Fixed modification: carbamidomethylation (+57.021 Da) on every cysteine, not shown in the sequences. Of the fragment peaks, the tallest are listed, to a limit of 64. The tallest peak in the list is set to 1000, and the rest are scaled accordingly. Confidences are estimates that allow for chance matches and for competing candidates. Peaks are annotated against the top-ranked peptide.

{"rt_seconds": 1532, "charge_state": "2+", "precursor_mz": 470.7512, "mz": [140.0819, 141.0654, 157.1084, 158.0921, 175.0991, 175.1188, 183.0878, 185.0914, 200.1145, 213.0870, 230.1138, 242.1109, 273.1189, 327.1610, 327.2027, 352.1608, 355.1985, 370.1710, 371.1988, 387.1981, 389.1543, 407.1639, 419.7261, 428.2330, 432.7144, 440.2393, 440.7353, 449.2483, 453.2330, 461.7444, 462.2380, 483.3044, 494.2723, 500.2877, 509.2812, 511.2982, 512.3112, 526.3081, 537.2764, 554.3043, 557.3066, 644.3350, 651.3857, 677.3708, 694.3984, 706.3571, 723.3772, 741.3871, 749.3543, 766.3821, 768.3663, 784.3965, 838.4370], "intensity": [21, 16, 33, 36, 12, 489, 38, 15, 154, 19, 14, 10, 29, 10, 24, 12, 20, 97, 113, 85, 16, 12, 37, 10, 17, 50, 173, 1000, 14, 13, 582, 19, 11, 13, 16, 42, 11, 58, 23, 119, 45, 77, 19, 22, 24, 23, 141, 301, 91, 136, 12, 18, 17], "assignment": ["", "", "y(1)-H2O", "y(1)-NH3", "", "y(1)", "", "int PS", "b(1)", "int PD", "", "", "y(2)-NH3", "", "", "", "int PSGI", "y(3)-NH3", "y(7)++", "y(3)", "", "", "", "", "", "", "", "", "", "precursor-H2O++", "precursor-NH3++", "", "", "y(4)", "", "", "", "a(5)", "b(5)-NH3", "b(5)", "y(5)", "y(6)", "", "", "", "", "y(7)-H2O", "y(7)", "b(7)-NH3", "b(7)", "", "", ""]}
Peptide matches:
1) [Carbamyl]-RPSGIPDR, probability 0.85
Mods: carbamylation on the N-terminus
Elemental formula: C38H65N15O13
Calculated monoisotopic mass: 939.4886 Da
Precursor error: -0.8 ppm
Matched intensity: 61%
Bonds covered: 6 of 7
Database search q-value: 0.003
Precursor neutral mass: 939.488 Da
Residues whose order the peaks leave open: P6-D7

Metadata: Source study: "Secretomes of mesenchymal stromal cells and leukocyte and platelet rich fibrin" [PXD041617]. The sample derives from Homo sapiens. Recorded for this sample: material: L-PRF conditioned medium; extract: conditioned medium, 3 kDa ultrafiltration. Digestion enzyme: trypsin. Recorded with HCD fragmentation (instrument: LTQ Orbitrap Elite).